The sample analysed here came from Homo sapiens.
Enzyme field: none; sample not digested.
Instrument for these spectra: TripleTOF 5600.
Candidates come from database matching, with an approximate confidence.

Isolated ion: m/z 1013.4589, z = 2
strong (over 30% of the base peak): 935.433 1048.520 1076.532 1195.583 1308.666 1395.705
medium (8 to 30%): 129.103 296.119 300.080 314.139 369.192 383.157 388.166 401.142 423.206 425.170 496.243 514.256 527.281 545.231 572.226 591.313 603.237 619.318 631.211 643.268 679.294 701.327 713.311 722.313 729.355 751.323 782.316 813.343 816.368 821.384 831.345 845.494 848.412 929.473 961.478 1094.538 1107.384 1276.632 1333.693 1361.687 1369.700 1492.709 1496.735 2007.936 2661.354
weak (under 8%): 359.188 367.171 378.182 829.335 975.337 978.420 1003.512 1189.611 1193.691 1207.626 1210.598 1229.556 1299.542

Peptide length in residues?
A total of 18 residues.

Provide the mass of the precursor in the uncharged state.
By the relation M = (m/z − 1.00728) × 2, M is 2024.903 Da.

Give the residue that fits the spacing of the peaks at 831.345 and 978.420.
A difference of 147.075 is observed; it matches phenylalanine (F), residue mass 147.068.

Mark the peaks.
y10: 1195.583
y8: 935.433
y9: 1048.520
y11: 1308.666
y12: 1395.705
y6: 722.313
internal PDT: 314.139
b8: 831.345
y7: 821.384
b6: 631.211
a6: 603.237
internal PDTSL: 514.256
b8-H2O: 813.343
b3-H2O: 300.080
y5: 619.318
y13: 1496.735
b9: 978.420
internal VCR: 359.188

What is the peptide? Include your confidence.
DSDPDTSLFINVCRDIDT (0.99)

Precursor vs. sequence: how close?
The expected m/z is 1013.4571, making the error +1.7 ppm.

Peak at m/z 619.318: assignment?
The peak at m/z 619.318 is the ion y5, which here means the last 5 residues (RDIDT), charge 1+.

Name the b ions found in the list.
b6, b8 and b9.